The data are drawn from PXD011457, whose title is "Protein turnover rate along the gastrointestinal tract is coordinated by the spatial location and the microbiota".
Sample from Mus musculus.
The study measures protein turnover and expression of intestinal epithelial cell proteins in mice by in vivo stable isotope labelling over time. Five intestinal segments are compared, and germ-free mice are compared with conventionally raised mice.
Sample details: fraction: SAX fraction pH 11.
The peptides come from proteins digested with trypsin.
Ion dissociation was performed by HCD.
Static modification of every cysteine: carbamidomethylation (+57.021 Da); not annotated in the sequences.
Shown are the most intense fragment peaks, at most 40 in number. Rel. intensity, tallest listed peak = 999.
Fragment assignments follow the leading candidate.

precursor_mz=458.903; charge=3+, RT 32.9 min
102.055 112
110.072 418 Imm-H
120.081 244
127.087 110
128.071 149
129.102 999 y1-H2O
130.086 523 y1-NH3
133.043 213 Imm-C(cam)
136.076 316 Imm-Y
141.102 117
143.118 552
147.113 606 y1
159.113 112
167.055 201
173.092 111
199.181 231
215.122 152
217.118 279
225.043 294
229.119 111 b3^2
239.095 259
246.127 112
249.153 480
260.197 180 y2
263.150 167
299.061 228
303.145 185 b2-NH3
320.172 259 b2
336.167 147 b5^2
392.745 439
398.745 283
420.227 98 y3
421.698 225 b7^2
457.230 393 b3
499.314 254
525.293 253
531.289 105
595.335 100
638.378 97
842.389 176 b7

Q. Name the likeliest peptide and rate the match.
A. YRHVDGNLCIK
Match confidence: 0.99
Lower-ranked matches: nothing close

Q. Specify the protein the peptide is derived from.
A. Signal recognition particle 9 kDa protein (Srp9, P49962), residues 31 to 41.